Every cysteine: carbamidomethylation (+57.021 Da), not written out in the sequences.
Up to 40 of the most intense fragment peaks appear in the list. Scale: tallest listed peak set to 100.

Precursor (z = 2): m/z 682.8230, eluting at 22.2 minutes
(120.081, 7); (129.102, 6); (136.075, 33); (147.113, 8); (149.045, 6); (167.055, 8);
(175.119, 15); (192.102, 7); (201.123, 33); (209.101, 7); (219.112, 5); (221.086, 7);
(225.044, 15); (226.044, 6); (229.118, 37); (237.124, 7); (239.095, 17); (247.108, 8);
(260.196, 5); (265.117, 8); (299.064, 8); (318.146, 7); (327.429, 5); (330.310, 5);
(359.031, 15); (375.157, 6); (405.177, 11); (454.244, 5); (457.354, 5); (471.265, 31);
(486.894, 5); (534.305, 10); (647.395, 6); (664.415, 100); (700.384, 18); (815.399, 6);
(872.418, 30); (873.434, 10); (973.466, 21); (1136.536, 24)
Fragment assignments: {"y1": 175.119, "y4": 471.265, "y7": 815.399, "y8": 872.418, "y9": 973.466, "y10": 1136.536, "b2": 229.118, "y4-NH3": 454.244, "a2": 201.123, "internal YT-CO": 237.124, "internal YT-H2O": 247.108, "internal YT": 265.117, "immonium Y": 136.075}
Call: VEYTGDTQPAQR (near certain)
Share of listed intensity explained: 45%; Bond coverage: 6 of 11; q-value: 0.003; Neutral mass: 1363.631 Da; Order taken from the database: V1-E2, D6-Q8, P9-Q11

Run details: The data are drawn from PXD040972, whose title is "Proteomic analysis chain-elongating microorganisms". Proteolysis was carried out with trypsin. For these measurements the instrument was Q Exactive and fragmentation was done by HCD.